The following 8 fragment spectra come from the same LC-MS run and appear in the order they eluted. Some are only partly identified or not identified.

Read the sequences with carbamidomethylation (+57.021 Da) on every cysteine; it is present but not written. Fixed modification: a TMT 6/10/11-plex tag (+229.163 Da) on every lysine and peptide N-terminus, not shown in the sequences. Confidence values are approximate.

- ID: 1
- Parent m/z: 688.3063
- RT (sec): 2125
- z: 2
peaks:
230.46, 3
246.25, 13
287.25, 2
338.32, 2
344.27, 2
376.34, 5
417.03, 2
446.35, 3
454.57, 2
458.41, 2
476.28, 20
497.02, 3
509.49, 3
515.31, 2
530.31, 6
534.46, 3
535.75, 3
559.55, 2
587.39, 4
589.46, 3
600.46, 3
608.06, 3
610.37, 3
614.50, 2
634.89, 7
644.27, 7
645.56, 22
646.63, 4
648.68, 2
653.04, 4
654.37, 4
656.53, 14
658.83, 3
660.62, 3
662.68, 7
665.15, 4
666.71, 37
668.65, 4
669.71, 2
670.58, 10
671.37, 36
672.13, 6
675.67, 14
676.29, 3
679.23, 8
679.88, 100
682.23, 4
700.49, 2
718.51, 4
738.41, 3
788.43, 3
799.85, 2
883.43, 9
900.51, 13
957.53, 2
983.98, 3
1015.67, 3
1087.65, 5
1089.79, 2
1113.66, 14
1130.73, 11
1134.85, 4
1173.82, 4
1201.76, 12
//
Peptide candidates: none found

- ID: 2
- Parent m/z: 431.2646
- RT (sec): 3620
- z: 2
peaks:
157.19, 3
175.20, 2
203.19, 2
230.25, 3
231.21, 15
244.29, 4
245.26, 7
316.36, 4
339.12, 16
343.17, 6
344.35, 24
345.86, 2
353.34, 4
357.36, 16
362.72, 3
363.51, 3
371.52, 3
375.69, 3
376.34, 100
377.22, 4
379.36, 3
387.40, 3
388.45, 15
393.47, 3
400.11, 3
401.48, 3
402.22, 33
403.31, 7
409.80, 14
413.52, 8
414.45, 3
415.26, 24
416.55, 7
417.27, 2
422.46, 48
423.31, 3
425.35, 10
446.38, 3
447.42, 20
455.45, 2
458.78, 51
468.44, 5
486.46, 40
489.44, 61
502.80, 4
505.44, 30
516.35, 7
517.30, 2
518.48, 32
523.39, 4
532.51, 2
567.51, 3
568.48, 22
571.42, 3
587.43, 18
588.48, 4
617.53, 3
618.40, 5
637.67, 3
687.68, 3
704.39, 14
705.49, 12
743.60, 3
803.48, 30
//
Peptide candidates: not identified

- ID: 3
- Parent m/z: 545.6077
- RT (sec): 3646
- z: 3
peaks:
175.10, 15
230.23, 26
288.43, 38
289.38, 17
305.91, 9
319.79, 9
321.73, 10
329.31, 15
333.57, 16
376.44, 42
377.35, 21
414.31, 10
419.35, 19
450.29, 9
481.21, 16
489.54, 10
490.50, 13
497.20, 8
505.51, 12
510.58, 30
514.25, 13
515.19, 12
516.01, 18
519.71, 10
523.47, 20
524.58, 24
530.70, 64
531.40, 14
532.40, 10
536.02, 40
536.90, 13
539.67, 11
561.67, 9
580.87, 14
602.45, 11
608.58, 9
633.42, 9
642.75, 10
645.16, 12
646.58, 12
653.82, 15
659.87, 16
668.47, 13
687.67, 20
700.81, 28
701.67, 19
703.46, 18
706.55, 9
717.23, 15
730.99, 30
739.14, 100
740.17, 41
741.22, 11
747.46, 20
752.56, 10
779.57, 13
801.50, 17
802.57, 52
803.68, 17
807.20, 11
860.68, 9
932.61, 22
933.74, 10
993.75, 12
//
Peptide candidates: unassigned

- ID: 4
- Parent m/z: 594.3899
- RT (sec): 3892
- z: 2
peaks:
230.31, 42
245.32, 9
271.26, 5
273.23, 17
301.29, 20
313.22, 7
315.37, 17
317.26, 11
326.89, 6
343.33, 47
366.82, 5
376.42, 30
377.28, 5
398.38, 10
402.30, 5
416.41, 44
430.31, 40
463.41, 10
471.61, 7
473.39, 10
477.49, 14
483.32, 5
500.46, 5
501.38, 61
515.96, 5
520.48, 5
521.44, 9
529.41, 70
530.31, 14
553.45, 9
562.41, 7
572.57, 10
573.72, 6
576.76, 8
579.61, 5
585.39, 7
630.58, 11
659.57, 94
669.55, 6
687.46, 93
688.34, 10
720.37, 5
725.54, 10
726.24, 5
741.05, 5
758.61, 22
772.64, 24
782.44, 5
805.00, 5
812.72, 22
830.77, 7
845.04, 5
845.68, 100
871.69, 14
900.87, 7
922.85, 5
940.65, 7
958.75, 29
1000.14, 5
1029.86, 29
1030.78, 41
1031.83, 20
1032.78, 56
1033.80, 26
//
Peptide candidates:
1. SVLPVSK (confidence 85%)
Elemental formula: C49[13C]8H100N10[15N]2O14
Bond coverage: 6 of 6
Order not fixed by the main ion series: none
Identified fragments:
317.26 b1
376.42 y1
377.28 y1 13C
398.38 b2-H2O
416.41 b2
463.41 y2
501.38 a3
529.41 b3
530.31 b3 13C
562.41 y3
659.57 y4
725.54 b5
772.64 y5
812.72 b6
871.69 y6

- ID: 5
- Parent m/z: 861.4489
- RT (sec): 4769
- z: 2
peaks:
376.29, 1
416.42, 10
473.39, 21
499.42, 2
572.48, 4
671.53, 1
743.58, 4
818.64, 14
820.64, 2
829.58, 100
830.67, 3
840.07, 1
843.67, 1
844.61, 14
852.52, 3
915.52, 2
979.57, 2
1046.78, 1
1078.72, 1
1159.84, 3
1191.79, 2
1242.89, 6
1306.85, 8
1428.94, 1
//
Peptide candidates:
1. GM[Oxidation]ELSSEVLDIQR (confidence 90%)
Elemental formula: C69[13C]4H125N18[15N]O26S
Bond coverage: 5 of 12
Order not fixed by the main ion series: G1-E3, L4-E7, I11-R13
Identified fragments:
416.42 y3 or b2-H2O
743.58 y6
852.52 precursor-H2O^2
979.57 b7
1078.72 b8
1159.84 y10
1191.79 b9
1306.85 b10

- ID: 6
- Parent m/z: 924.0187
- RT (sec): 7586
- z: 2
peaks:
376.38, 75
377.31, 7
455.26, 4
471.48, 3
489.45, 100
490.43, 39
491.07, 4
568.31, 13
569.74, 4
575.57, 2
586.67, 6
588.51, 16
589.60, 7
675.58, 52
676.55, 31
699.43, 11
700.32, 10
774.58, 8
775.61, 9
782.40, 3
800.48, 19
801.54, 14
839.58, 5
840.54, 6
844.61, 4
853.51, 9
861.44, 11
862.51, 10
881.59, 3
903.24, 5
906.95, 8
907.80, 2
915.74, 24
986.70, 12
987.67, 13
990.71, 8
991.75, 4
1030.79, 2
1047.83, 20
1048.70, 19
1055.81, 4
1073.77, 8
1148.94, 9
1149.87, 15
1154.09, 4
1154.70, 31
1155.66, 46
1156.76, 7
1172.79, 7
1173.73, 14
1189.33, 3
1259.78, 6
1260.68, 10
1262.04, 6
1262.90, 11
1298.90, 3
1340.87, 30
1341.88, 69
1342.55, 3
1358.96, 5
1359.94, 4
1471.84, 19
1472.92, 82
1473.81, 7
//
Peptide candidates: no reliable match

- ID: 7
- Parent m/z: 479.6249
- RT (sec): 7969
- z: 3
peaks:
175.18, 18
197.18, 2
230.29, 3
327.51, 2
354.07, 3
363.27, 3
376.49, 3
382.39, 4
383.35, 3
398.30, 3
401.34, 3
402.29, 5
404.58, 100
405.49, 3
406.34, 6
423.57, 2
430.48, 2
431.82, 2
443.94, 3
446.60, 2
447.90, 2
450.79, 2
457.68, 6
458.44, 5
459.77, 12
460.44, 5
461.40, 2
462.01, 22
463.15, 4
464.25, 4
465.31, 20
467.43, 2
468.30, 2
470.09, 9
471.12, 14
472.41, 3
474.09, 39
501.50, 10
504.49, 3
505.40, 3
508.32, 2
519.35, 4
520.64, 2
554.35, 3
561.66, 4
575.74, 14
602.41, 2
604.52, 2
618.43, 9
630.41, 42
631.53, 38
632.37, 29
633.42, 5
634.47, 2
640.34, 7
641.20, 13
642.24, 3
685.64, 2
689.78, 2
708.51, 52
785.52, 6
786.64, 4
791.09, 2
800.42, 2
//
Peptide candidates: unknown

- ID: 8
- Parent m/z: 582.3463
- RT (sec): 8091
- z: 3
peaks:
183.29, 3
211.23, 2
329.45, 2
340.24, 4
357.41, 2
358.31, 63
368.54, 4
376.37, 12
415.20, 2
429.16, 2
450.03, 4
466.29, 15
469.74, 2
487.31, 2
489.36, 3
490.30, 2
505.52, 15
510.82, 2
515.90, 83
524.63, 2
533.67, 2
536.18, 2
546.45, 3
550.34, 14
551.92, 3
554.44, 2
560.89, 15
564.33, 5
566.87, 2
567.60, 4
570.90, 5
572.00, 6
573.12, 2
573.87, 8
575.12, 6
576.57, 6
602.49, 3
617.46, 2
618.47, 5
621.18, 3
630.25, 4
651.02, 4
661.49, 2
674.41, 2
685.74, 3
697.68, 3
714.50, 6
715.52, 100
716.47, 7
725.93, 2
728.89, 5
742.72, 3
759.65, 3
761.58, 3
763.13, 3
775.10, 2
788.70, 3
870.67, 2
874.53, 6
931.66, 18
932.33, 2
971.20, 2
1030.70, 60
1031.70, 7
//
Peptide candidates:
1. AMLESIGVPLEK (confidence 98%)
Elemental formula: C73[13C]8H139N15[15N]2O22S
Bond coverage: 8 of 11
Order not fixed by the main ion series: A1-E4
Identified fragments:
358.31 y1-H2O or y4^2
376.37 y1
466.29 b7^2
505.52 y2
515.90 b8^2
618.47 y3
674.41 b4
715.52 y4
716.47 y4 13C
761.58 b5
874.53 b6
931.66 b7
1030.70 b8
1031.70 b8 13C

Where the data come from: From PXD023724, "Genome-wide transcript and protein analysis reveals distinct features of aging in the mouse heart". Species: Mus musculus. Cross-sectional aging study of hearts from genetically diverse Diversity Outbred mice at 6, 12 and 18 months of age, combining transcriptome and TMT proteome data to find age-related changes and genetic loci modulating them. Ten mice of mixed age and sex were labelled per TMT 10-plex batch, and each batch was fractionated. Sample conditions: strain: Diversity Outbred; material: heart; mixed in run: 10 mice of ages 6, 12 and 18 months, both sexes. Proteins were cut into peptides with trypsin. Mass spectrometer Orbitrap Fusion, fragmentation CID. Expect fragment mass errors of up to 0.5 m/z.